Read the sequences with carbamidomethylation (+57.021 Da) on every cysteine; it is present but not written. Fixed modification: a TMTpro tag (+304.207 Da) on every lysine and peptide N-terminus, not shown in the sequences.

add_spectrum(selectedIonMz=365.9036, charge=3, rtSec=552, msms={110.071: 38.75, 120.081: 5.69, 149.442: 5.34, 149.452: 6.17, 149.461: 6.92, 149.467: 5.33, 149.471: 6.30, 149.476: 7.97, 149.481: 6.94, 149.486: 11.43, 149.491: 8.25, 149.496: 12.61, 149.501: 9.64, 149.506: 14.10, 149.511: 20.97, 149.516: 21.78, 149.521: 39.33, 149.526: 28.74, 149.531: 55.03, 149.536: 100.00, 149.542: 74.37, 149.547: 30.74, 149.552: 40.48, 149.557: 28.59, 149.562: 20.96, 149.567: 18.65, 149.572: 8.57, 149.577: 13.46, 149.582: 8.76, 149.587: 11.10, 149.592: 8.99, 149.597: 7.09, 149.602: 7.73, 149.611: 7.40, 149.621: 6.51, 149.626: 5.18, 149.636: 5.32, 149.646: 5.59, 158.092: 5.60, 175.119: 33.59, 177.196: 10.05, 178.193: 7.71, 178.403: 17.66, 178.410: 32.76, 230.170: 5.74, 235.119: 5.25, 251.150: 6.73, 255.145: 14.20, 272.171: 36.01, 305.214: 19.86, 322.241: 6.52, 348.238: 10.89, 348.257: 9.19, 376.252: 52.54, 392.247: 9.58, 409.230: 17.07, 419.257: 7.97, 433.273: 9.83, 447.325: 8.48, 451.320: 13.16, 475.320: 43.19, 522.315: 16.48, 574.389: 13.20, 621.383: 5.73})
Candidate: AVVLHPR
Probability: 99%
Elemental formula: C44[13C]7H87N13[15N]2O11
Monoisotopic mass: 1094.6885 Da
Error: +0.4 ppm
Intensity explained: 28%
Bond coverage: 6 of 6
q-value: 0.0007
Protein's organism: Homo sapiens
Precursor neutral mass: 1094.689 Da
Identified fragments: 376.252 = b1, 475.320 = b2, 110.071 = imm. H, 272.171 = y2, 175.119 = y1, 305.214 = cleaved tag, 409.230 = y3, 522.315 = y4, 255.145 = y2-NH3, 574.389 = b3, 348.257 = a1, 447.325 = a2, 621.383 = y5, 158.092 = y1-NH3

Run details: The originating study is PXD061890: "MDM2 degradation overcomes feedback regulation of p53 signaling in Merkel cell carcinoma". Species: Homo sapiens. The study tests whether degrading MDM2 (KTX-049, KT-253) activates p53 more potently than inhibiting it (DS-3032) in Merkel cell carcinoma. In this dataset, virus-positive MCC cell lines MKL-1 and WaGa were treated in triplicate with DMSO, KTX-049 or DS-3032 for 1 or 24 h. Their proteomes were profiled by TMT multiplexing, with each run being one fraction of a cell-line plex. The protease used was trypsin. Acquisition details: instrument Orbitrap Fusion Lumos, fragmentation HCD.